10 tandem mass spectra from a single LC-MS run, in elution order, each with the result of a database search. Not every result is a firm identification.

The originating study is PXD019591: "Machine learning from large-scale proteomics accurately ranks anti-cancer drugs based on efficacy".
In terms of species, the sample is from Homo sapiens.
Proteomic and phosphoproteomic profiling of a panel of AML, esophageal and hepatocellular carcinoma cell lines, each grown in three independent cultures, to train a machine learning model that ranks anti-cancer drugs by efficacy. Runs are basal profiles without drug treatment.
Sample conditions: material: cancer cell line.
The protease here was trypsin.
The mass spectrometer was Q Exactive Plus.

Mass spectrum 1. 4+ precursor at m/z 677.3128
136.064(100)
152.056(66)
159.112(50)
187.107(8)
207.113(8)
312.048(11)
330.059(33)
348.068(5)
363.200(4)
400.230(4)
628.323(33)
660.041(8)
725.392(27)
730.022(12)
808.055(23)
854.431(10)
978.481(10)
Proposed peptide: SVYATMGDHENRS[Phospho]PVKEPVEQPR [50%]; SVY[Phospho]ATMGDHENRSPVKEPVEQPR [5%]
These differ only in where the modification sits.
Assignments under the best match:
* 400.23 = y3
* 725.39 = y6
* 363.20 = y6++
* 854.43 = y7
* 187.11 = b2
* 978.48 = y17-H3PO4++
* 159.11 = a2

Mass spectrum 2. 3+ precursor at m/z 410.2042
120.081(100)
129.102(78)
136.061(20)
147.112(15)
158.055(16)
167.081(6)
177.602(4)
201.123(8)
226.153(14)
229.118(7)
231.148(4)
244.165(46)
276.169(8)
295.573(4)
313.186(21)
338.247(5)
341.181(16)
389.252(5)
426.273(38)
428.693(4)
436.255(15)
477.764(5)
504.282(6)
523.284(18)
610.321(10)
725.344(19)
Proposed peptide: FKIDSNIS[Phospho]PK [95%]
Assignments:
* 147.11 = y1
* 244.17 = y2
* 276.17 = b2
* 389.25 = b3
* 504.28 = b4
* 129.10 = y1-H2O
* 226.15 = y2-H2O
* 313.19 = y3-H3PO4
* 426.27 = y4-H3PO4
* 201.12 = internal ID-CO
* 229.12 = internal ID
* 120.08 = imm(F)

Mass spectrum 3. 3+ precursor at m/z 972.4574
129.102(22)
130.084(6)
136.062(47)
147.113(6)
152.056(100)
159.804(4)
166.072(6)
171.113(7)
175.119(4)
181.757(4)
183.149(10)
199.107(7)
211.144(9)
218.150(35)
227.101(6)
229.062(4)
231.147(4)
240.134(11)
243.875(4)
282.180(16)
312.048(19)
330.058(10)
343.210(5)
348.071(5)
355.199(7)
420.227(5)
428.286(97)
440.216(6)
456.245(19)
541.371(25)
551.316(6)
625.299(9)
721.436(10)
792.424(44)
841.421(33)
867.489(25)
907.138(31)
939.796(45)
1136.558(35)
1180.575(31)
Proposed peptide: TPEKLDNTPAS[Phospho]PPRS[Phospho]PAEPNDIPIAK [65%]; TPEKLDNT[Phospho]PASPPRS[Phospho]PAEPNDIPIAK [20%]
These differ only in where the modification sits.
Assignments under the best match:
* 147.11 = y1
* 218.15 = y2
* 428.29 = y4
* 541.37 = y5
* 867.49 = y8
* 841.42 = y15++
* 199.11 = b2
* 456.25 = b4
* 129.10 = y1-H2O
* 130.08 = y1-NH3
* 792.42 = y15-H3PO4++
* 551.32 = b5-H2O
* 1136.56 = b11-H3PO4
* 171.11 = a2
* 939.80 = parent-H3PO4+++
* 183.15 = internal IP-CO
* 211.14 = internal IP
* 227.10 = internal PE
* 282.18 = internal PIA
* 355.20 = internal PEK
* 440.22 = internal PNDI

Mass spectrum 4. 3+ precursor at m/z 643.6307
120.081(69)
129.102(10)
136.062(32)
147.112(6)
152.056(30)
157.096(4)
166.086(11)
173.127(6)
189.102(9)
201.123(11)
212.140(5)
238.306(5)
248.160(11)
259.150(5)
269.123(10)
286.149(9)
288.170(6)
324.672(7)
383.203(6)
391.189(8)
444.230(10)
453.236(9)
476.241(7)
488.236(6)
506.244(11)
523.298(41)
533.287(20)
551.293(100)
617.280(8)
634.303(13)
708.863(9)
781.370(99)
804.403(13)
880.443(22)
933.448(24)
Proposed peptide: ERPPAPS[Phospho]SFVFQEETK [55%]; ERPPAPSS[Phospho]FVFQEETK [45%]
These differ only in where the modification sits.
Assignments under the best match:
* 147.11 = y1
* 248.16 = y2
* 189.10 = y3++
* 506.24 = y4
* 634.30 = y5
* 781.37 = y6
* 391.19 = y6++
* 880.44 = y7
* 286.15 = b2
* 383.20 = b3
* 551.29 = b5
* 324.67 = b6++
* 129.10 = y1-H2O
* 488.24 = y4-H2O
* 617.28 = y5-NH3
* 269.12 = b2-NH3
* 533.29 = b5-H2O
* 804.40 = b8-H3PO4
* 476.24 = b9-H3PO4++
* 523.30 = a5
* 120.08 = imm(F)

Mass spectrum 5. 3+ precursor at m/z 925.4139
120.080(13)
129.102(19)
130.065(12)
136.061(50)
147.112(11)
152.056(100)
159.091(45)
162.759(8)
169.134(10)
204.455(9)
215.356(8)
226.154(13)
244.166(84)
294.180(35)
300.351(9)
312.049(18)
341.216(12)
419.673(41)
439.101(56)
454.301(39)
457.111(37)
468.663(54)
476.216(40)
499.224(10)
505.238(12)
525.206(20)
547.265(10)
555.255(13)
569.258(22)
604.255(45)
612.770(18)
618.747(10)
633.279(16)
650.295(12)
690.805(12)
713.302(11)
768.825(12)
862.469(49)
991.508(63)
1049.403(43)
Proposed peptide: TDRGS[Phospho]HSDLWSSSSSLESSSFPLPK [35%]; TDRGSHS[Phospho]DLWSSSSSLESSSFPLPK [30%]; T[Phospho]DRGSHSDLWSSSSSLESSSFPLPK [25%]
These differ only in where the modification sits.
Assignments under the best match:
* 147.11 = y1
* 244.17 = y2
* 454.30 = y4
* 862.47 = y8
* 991.51 = y9
* 468.66 = b8++
* 1049.40 = b9
* 525.21 = b9++
* 129.10 = y1-H2O
* 226.15 = y2-H2O
* 499.22 = b5-H3PO4
* 419.67 = b8-H3PO4++
* 476.22 = b9-H3PO4++
* 569.26 = b10-H3PO4++
* 612.77 = b11-H3PO4++
* 120.08 = imm(F)
* 159.09 = imm(W)

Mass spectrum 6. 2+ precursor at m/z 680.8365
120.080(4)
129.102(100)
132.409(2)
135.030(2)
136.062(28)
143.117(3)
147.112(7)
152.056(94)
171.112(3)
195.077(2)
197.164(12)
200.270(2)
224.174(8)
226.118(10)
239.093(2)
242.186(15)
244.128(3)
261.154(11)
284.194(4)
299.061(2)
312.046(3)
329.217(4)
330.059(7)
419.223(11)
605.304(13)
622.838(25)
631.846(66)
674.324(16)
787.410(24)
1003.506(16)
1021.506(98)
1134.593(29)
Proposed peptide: KLSFLS[Phospho]WGTNK [99%]
Assignments:
* 147.11 = y1
* 261.15 = y2
* 419.22 = y4
* 605.30 = y5
* 242.19 = b2
* 329.22 = b3
* 129.10 = y1-H2O
* 244.13 = y2-NH3
* 674.32 = y6-H3PO4
* 787.41 = y7-H3PO4
* 1021.51 = y9-H3PO4
* 1134.59 = y10-H3PO4
* 224.17 = b2-H2O
* 631.85 = parent-H3PO4++
* 120.08 = imm(F)

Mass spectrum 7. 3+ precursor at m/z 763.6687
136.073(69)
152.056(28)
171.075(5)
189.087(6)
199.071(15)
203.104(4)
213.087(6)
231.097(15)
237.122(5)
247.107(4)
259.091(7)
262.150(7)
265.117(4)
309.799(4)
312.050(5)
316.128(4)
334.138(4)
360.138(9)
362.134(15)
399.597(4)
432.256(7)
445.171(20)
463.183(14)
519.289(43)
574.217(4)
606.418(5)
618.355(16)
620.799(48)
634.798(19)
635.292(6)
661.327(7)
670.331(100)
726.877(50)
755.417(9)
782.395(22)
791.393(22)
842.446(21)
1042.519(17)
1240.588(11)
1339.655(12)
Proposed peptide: ESYTEEIVS[Phospho]EAESHVSGISR [99%]
Assignments:
* 262.15 = y2
* 432.26 = y4
* 519.29 = y5
* 618.36 = y6
* 755.42 = y7
* 842.45 = y8
* 1042.52 = y10
* 1240.59 = y12-H3PO4
* 620.80 = y12-H3PO4++
* 1339.66 = y13-H3PO4
* 670.33 = y13-H3PO4++
* 726.88 = y14-H3PO4++
* 791.39 = y15-H3PO4++
* 199.07 = b2-H2O
* 362.13 = b3-H2O
* 463.18 = b4-H2O
* 189.09 = a2
* 203.10 = internal TE-CO
* 213.09 = internal TE-H2O
* 231.10 = internal TE
* 237.12 = internal YT-CO
* 247.11 = internal YT-H2O
* 259.09 = internal EE
* 265.12 = internal YT
* 360.14 = internal TEE
* 136.07 = imm(Y)

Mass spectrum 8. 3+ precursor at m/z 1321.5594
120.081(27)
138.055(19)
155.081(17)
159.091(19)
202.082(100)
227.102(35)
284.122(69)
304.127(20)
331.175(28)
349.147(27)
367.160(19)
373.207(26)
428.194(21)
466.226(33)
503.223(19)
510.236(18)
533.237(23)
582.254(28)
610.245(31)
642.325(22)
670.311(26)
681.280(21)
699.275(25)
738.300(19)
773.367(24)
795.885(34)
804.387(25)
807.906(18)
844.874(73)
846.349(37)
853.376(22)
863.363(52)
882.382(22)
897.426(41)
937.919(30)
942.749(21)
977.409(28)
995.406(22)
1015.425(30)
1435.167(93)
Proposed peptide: SNFSSGPGFPEYGYPADTVWPAMEQVS[Phospho]SRPTS[Phospho]PEK [35%]; SNFSSGPGFPEYGYPADTVWPAMEQVSS[Phospho]RPTS[Phospho]PEK [15%]
These differ only in where the modification sits.
Assignments under the best match:
* 373.21 = y3
* 738.30 = y6
* 995.41 = y16++
* 202.08 = b2
* 349.15 = b3
* 853.38 = y15-H3PO4++
* 863.36 = b9-H2O
* 284.12 = internal PAD
* 610.25 = internal PEYGY
* 670.31 = internal PADTVW
* 120.08 = imm(F)
* 159.09 = imm(W)

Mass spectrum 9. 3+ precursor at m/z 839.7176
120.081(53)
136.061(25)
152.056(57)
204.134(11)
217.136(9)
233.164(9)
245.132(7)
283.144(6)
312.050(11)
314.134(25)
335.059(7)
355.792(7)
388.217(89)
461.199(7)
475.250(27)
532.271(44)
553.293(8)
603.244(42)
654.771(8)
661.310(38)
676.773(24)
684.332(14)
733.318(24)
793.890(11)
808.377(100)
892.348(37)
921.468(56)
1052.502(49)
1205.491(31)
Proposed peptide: SGS[Phospho]PRPTEPTDFLMLFEGSPSGK [75%]; S[Phospho]GSPRPTEPTDFLMLFEGSPSGK [15%]; SGSPRPT[Phospho]EPTDFLMLFEGSPSGK [10%]
These differ only in where the modification sits.
Assignments under the best match:
* 204.13 = y2
* 388.22 = y4
* 475.25 = y5
* 532.27 = y6
* 661.31 = y7
* 808.38 = y8
* 921.47 = y9
* 1052.50 = y10
* 892.35 = b8
* 1205.49 = b11
* 603.24 = b11++
* 676.77 = b12++
* 733.32 = b13++
* 684.33 = b13-H3PO4++
* 217.14 = internal LM-CO
* 245.13 = internal LM
* 314.13 = internal PTD
* 461.20 = internal PTDF
* 120.08 = imm(F)

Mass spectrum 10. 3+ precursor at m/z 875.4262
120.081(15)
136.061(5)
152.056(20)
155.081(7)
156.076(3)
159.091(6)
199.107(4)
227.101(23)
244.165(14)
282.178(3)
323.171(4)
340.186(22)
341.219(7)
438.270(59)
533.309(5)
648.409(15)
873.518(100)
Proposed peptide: GIPLAT[Phospho]GDTS[Phospho]PEPELLPGAPLPPPK [30%]; GIPLATGDT[Phospho]S[Phospho]PEPELLPGAPLPPPK [25%]
These differ only in where the modification sits.
Assignments under the best match:
* 244.17 = y2
* 341.22 = y3
* 438.27 = y4
* 648.41 = y6
* 873.52 = y9
* 155.08 = internal PG
* 199.11 = internal PE-CO
* 227.10 = internal PE
* 323.17 = internal PGAP
* 340.19 = internal PEL
* 533.31 = internal PGAPLP